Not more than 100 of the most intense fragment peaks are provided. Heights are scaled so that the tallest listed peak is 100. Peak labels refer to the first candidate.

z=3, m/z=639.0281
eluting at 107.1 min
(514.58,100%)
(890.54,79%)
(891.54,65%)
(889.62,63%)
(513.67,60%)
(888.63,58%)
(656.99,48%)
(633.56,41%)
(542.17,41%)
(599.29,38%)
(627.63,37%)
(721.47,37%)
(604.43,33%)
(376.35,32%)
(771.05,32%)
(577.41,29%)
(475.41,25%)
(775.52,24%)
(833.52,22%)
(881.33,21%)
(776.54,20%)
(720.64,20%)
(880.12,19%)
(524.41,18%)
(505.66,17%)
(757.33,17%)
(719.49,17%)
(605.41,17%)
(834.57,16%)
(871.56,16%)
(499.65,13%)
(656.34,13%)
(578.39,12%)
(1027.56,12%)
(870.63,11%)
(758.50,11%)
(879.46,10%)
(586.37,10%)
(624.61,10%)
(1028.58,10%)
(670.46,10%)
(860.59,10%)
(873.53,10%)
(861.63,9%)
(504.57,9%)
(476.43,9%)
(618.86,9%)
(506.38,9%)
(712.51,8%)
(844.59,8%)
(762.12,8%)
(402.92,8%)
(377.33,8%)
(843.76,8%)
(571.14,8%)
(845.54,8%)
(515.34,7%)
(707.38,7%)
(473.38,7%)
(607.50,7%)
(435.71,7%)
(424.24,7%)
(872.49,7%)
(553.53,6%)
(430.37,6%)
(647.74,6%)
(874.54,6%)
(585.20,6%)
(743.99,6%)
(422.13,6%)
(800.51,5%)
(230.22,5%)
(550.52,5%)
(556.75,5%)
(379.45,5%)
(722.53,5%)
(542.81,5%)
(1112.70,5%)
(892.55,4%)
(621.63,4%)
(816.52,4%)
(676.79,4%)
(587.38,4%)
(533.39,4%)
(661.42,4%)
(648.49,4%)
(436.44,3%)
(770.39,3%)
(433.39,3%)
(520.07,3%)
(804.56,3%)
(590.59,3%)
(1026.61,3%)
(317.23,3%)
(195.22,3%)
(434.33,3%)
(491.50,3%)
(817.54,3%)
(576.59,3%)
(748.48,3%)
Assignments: 514.58 is y7++, 890.54 is y6, 513.67 is b7++, 888.63 is b6, 542.17 is b8++, 599.29 is b9++, 604.43 is y3, 376.35 is y1, 577.41 is b3, 475.41 is y2, 775.52 is b5, 833.52 is y5, 719.49 is y4, 605.41 is y3 M+1, 656.34 is b10++, 578.39 is b3 M+1, 1027.56 is y7, 870.63 is b6-H2O, 586.37 is y3-H2O, 873.53 is y6-NH3, 504.57 is b7-H2O++, 476.43 is y2 M+1, 377.33 is y1 M+1, 430.37 is b2, 874.54 is y6-NH3 M+1, 816.52 is y5-NH3, 317.23 is b1, 817.54 is y5-NH3 M+1
Call: (+229.16)-SLFPTIHGNDEVK(+229.16)
Match confidence: 0.99
Mods: a TMT 6/10/11-plex tag on the N-terminus and a TMT 6/10/11-plex tag on K13
Monoisotopic mass: 1914.0617 Da
Precursor error: +0.4 ppm
Share of listed intensity explained: 46%
Backbone bonds with an ion: 11 of 12
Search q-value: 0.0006
Protein: DNA replication licensing factor MCM6 (MCM6, Q14566)
Position in protein: 353-365
Cleavage: one end was not made by the enzyme

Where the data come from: Material from Homo sapiens was analysed. The sample: run type: fraction series; strain: Jurkat; material: cells; health: T-cell acute lymphoblastic leukemia cell line; time: 4 hours; tmt channels: vehicle (DMSO) x3, ALV1 1 µM, ALV2 1 µM; fraction: 19. Proteins were proteolysed with trypsin. Instrument: Orbitrap Fusion Lumos, CID. Fragment masses are of low resolution, good to about 0.5 m/z.